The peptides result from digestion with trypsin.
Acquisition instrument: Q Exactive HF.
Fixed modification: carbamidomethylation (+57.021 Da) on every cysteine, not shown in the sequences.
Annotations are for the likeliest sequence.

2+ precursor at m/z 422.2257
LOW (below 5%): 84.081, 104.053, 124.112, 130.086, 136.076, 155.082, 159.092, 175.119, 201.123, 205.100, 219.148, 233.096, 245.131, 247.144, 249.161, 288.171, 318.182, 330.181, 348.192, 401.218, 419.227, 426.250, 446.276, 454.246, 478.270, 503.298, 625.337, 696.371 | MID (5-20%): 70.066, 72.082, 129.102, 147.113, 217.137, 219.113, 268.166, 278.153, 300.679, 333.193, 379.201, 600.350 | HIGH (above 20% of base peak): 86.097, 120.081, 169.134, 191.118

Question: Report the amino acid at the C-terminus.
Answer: K = lysine.

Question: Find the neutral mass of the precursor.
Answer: By the relation M = (m/z − 1.00728) × 2, M is 842.437 Da.

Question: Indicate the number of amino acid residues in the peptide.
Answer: 7 residues in total.

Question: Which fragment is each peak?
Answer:
147.113: y1 +K
278.153: y2 +M
379.201: y3 +T
478.270: y4 +V
625.337: y5 +F
696.371: y6 +A
219.113: b2 +FA
129.102: y1-H2O
130.086: y1-NH3
191.118: a2
201.123: internal VT
205.100: internal TM-CO
219.148: internal FV-CO
233.096: internal TM
247.144: internal FV
318.182: internal AFV
330.181: internal FVT-H2O
348.192: internal FVT
419.227: internal AFVT
72.082: imm. V
84.081: imm. K-NH3
104.053: imm. M
120.081: imm. F

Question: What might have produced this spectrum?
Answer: FAFVTMK (confidence 0.99)